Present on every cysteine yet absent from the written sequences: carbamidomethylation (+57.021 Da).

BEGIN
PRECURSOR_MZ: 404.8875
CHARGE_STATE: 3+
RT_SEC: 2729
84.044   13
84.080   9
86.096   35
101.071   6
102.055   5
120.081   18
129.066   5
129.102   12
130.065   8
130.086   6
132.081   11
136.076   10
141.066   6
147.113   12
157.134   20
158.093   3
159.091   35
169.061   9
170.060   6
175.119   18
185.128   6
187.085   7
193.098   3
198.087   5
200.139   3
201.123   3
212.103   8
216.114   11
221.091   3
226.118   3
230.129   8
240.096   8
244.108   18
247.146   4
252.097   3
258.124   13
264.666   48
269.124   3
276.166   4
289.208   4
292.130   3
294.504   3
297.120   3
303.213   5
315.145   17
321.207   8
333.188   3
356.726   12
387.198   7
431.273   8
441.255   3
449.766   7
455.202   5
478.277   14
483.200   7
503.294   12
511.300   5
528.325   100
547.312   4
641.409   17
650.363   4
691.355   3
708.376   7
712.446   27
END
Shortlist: {"EGAGWALPQKR": "99%"}
Chemical formula: C54H85N17O15
Calculated mass: 1211.6411 Da
Share of listed intensity explained: 73%
Protein's organism: Segatella baroniae
Residues whose order the peaks leave open: E1-A3
Peak labels:
mz,ion
528.325,y4
264.666,y4^2+
86.096,imm(L/I)
159.091,imm(W)
712.446,y6
157.134,int. AL-28
175.119,y1
244.108,int. GW
641.409,y5
315.145,int. AGW
478.277,y8^2+
84.044,imm(E-18)
258.124,int. WA
356.726,y6^2+
216.114,int. GW-28
84.080,imm(K-17)
169.061,b2-18
321.207,y5^2+
240.096,b3-18
230.129,int. WA-28
431.273,y3
483.200,b5-18
449.766,y7^2+
101.071,imm(Q)
185.128,int. AL
511.300,y4-17
102.055,a1
129.066,int. GA
303.213,y2
226.118,int. PQ
297.120,b4-18
158.093,y1-17
441.255,y7-17^2+

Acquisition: The sample was taken from Segatella baroniae B14. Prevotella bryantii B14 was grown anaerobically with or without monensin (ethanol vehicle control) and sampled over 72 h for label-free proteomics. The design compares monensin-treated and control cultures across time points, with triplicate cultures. Sample conditions: strain: B14; material: cells; medium: M2-B. The proteins underwent trypsin digestion. Which instrument and fragmentation? Q Exactive HF and HCD.